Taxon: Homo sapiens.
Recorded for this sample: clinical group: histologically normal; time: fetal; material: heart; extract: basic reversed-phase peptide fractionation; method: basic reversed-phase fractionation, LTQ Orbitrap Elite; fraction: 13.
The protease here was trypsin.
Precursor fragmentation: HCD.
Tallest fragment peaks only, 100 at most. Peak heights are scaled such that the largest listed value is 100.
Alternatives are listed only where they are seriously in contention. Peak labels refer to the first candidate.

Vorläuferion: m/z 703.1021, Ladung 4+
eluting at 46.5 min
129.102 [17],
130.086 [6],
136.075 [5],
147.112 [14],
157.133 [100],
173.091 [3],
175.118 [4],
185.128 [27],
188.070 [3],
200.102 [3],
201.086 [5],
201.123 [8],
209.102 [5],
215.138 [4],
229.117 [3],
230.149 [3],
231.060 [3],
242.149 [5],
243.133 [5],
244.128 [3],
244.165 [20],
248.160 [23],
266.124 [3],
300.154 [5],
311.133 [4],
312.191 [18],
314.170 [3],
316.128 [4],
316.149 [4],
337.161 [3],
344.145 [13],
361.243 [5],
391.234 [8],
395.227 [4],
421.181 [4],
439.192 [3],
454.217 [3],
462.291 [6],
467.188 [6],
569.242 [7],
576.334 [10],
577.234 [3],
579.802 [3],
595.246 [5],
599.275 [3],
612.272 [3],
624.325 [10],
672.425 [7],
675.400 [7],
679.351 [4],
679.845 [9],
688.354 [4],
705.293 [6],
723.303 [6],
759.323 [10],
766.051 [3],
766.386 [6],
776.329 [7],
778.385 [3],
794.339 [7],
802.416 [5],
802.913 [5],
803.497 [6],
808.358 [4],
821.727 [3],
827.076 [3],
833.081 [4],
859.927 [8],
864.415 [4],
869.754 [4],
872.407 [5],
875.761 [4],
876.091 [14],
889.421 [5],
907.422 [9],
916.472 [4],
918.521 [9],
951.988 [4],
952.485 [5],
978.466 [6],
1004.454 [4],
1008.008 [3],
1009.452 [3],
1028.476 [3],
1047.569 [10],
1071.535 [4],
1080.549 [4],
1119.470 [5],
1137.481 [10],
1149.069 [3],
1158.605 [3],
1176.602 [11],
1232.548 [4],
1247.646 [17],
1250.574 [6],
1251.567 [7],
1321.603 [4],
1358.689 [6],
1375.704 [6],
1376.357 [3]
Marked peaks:
147.11: y1 +K
248.16: y2 +T
361.24: y3 +L
462.29: y4 +T
576.33: y5 +N
675.40: y6 +V
803.50: y7 +K
918.52: y8 +D
1047.57: y9 +E
1176.60: y10 +E
1247.65: y11 +A
624.33: y11 2+
1375.70: y12 +Q
688.35: y12 2+
802.42: y14 2+ +DL
859.93: y15 2+ +D
916.47: y16 2+ +L
951.99: y17 2+ +A
1080.55: y19 2+ +QQ(+0.98)
1149.07: y20 2+ +H
766.39: y20 3+
833.08: y22 3+ +EA
875.76: y23 3+ +Q
185.13: b2 +AL
778.39: b7
907.42: b8 +Q(+0.98)
454.22: b8 2+
978.47: b9 +A
1321.60: b12 +LDD
129.10: y1-H2O
130.09: y1-NH3
230.15: y2-H2O
1158.61: y10-H2O
579.80: y10-H2O 2+
1358.69: y12-NH3
679.35: y12-H2O 2+
679.85: y12-NH3 2+
1008.01: y18-NH3 2+
1071.54: y19-H2O 2+
889.42: b8-H2O
157.13: a2
173.09: int. EA-CO
200.10: int. QA
201.09: int. EA
201.12: int. LD-CO
209.10: int. AH
215.14: int. TL
229.12: int. LD
231.06: int. DD
242.15: int. LQ
244.13: int. DK
266.12: int. HQ
300.15: int. ALD
314.17: int. Q(+0.98)AL
337.16: int. AHQ
344.15: int. LDD
802.91: y14 2+ isotope
952.49: y17 2+ isotope
Top candidate: ALQEAHQQ(+0.98)ALDDLQAEEDKVNTLTK (uncertain, 55%); alternatively ALQ(+0.98)EAHQQALDDLQAEEDKVNTLTK (outside chance, 30%); alternatively ALQEAHQ(+0.98)QALDDLQAEEDKVNTLTK (outside chance, 10%)
Too few site-determining ions to place the modification firmly.
Protein: Myosin-7 (MYH7, P12883); Observed mass: 2808.379 Da